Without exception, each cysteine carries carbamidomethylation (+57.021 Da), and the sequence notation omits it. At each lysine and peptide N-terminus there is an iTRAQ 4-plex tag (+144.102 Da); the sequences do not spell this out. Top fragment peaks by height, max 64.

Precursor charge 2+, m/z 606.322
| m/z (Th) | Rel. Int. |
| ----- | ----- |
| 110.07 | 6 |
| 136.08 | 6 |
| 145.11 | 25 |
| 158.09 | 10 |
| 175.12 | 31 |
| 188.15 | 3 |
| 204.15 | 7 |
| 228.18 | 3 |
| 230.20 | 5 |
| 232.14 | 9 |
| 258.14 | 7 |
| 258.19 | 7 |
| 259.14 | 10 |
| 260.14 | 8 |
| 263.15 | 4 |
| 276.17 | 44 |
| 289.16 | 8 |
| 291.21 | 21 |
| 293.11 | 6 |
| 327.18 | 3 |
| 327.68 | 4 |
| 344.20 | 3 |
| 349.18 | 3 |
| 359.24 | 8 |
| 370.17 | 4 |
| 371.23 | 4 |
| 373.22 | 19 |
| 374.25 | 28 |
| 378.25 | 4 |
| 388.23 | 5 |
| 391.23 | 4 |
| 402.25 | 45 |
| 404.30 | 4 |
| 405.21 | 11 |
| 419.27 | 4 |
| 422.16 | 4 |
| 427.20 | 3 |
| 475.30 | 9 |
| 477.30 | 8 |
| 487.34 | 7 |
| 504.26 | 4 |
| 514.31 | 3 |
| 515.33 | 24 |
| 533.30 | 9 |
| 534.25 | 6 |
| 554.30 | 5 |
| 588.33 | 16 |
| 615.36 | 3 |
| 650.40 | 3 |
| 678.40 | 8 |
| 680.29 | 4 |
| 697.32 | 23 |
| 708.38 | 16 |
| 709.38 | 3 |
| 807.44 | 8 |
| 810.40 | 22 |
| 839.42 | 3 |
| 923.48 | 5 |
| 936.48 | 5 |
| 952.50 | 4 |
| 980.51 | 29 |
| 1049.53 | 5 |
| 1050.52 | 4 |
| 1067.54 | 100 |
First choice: DLMPHDLAR (98%)
Modified residues: only the fixed ones
Calculated monoisotopic mass: 1210.6250 Da
Protein's organism: Mus musculus
Precursor neutral mass: 1210.629 Da
Annotated peaks:
175.12	y1
145.11	cleaved tag
373.22	b2
708.38	y6
158.09	y1-NH3
232.14	a1
359.24	y3
260.14	b1
110.07	immonium H
952.50	y8
504.26	b3
427.20	b6^2
839.42	y7

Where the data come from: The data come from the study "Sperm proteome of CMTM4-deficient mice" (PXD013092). Sample: Mus musculus. The proteins were cleaved with trypsin. Spectra from Q Exactive.